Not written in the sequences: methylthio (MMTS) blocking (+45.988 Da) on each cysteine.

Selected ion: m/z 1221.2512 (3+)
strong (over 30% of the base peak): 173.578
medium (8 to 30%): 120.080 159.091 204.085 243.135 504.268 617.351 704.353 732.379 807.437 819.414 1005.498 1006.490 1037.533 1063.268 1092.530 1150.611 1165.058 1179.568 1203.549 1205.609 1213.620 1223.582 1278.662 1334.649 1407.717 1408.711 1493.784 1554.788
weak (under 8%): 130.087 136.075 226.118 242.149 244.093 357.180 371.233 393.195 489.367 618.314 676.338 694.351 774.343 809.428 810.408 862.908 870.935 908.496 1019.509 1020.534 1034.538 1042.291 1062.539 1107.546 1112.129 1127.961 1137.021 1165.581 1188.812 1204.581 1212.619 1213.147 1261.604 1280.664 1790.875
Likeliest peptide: IENISHLTELQEFWMNDNLLESWSDLDELK
Probability correct: 0.99
PTMs: none | Backbone bonds with an ion: 19 of 29 | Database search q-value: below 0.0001 | Protein match: Protein phosphatase 1 regulatory subunit 7 (Ppp1r7, Q3UM45) | Residues: 290-319 | Species: Mus musculus | Precursor neutral mass: 3660.732 Da | Residues whose order the peaks leave open: I1-E2, I4-H6, N16-L19, L20-E21, D27-K30
Identified fragments: Imm-F 120.080 | y1-NH3 130.087 | Imm-W 159.091 | internal-LQ 242.149 | b2 243.135 | internal-EN 244.093 | b3 357.180 | y3-H2O 371.233 | y4 504.268 | y5 617.351 | b6-H2O 676.338 | b6 694.351 | b12²⁺ 704.353 | y6 732.379 | b7 807.437 | y7 819.414 | b14²⁺ 870.935 | b8 908.496 | y8 1005.498 | b9-H2O 1019.509 | b9 1037.533 | y9 1092.530 | b10 1150.611 | y10-H2O 1203.549 | b11 1278.662 | y11 1334.649 | b12 1407.717 | b12+i 1408.711 | b13 1554.788 | y15 1790.875

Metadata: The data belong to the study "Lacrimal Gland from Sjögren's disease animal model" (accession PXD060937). Species of origin: Mus musculus. Conditions of this sample: material: lacrimal gland; strain: NOR/LtJ (NOD-derived); health: Sjögren's disease model (dry eye); time: 38 weeks of age; extract: urea lysate, S-Trap tryptic digest. Proteins were digested with trypsin. Note that the data were acquired on Orbitrap Fusion ETD with HCD fragmentation.